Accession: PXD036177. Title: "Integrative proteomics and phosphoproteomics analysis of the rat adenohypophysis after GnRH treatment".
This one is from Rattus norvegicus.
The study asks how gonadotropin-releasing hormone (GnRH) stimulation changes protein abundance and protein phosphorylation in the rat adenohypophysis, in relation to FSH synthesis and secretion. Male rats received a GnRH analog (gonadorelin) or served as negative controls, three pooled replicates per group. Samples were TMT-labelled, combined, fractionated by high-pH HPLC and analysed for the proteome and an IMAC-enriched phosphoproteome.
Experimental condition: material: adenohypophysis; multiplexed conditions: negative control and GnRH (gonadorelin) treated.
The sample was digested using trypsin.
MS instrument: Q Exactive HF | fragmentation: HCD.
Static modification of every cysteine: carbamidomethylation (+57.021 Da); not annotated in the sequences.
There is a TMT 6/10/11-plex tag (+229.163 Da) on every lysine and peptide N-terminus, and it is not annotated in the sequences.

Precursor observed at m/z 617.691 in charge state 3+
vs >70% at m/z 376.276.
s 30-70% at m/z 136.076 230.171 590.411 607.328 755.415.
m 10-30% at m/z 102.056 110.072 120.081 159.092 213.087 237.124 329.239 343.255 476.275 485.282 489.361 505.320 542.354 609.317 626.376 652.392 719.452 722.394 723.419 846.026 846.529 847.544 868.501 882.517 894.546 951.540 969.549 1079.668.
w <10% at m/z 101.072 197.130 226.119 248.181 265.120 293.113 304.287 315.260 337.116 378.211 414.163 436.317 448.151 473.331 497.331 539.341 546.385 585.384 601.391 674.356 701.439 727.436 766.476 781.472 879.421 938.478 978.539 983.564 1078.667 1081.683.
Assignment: VPAEEITYETLK, probability 99%
PTMs: only the fixed ones; Elemental formula: C79[13C]8H141N15[15N]2O26; Calculated mass: 1850.0443 Da; Explained intensity: 52%; Backbone bonds with an ion: 10 of 11; Species: Rattus norvegicus
Peak assignments: {"102.056": "E immonium", "136.076": "Y immonium", "230.171": "tag ion", "237.124": "internal TY-CO", "265.120": "internal TY", "293.113": "internal YE", "329.239": "b1+", "376.276": "y1+", "489.361": "y2+", "497.331": "b3+", "590.411": "y3+", "626.376": "b4+", "701.439": "y4-H2O+", "719.452": "y4+", "755.415": "b5+", "868.501": "b6+", "882.517": "y5+", "951.540": "b7-H2O+", "969.549": "b7+", "983.564": "y6+"}